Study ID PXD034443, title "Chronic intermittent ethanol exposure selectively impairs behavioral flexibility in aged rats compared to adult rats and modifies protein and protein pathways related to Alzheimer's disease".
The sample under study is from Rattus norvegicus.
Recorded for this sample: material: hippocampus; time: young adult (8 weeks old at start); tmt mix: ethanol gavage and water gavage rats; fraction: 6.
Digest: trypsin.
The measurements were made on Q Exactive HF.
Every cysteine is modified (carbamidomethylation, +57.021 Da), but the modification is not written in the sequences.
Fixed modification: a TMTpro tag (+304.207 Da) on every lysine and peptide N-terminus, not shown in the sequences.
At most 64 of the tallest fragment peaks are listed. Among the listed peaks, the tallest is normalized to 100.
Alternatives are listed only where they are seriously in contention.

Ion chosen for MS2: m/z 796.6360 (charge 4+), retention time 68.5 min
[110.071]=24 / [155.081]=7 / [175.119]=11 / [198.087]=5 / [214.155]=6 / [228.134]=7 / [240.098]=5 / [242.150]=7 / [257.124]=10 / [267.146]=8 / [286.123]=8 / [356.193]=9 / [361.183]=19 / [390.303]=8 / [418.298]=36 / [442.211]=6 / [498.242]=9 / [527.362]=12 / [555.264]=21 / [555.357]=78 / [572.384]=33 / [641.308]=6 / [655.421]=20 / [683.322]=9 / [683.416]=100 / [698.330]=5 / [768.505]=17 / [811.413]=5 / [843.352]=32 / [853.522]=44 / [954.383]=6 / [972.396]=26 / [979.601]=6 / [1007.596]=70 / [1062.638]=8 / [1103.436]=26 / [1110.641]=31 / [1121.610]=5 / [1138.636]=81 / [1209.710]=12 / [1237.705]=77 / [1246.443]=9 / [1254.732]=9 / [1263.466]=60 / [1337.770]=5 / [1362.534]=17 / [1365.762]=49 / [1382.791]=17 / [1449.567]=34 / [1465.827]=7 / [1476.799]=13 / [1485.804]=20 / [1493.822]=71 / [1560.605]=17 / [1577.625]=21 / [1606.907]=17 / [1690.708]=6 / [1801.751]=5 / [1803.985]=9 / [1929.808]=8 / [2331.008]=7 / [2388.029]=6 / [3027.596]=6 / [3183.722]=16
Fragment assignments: 683.416 -> b3+ | 1138.636 -> b8+ | 555.357 -> b2+ | 1237.705 -> b9+ | 1493.822 -> b11+ | 1007.596 -> b7+ | 1263.466 -> y10+ | 1365.762 -> b10+ | 853.522 -> b5+ | 418.298 -> b1+ | 1449.567 -> y12+ | 843.352 -> y7+ | 1110.641 -> a8+ | 972.396 -> y8+ | 1103.436 -> y9+ | 110.071 -> imm(H) | 1577.625 -> y13+ | 555.264 -> y5+ | 655.421 -> a3+ | 361.183 -> y3+ | 1362.534 -> y11+ | 1560.605 -> y13-NH3+ | 1606.907 -> b12+ | 1476.799 -> b11-NH3+ | 1209.710 -> a9+ | 527.362 -> a2+ | 175.119 -> y1+ | 257.124 -> int. QQ | 1246.443 -> y10-NH3+ | 1803.985 -> b14-H2O+ | 356.193 -> int. VQQ | 498.242 -> y4+ | 683.322 -> y6+ | 390.303 -> a1+ | 1929.808 -> y16-NH3+ | 286.123 -> int. PGM | 2331.008 -> y20+ | 155.081 -> int. GP | 1465.827 -> a11+ | 242.150 -> int. QI | 228.134 -> int. VQ | 979.601 -> a7+ | 214.155 -> int. QI-CO | 641.308 -> int. PGMVQQ | 954.383 -> y8-H2O+ | 1690.708 -> y14+ | 2388.029 -> y21+ | 1337.770 -> a10+ | 1801.751 -> y15-NH3+ | 1121.610 -> b8-NH3+
Peptide: IHQIGPGMVQQIQSVCMECQGHGER
Estimated confidence: 99%
Calculated mass: 3182.5167 Da
Precursor mass error: -0.6 ppm
Intensity explained: 88%
Bonds covered: 22 of 24
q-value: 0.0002
Protein: DnaJ homolog subfamily A member 1 (Dnaja1, P63036)
Residues: 162-186
Organism: Rattus norvegicus
Measured neutral mass: 3182.515 Da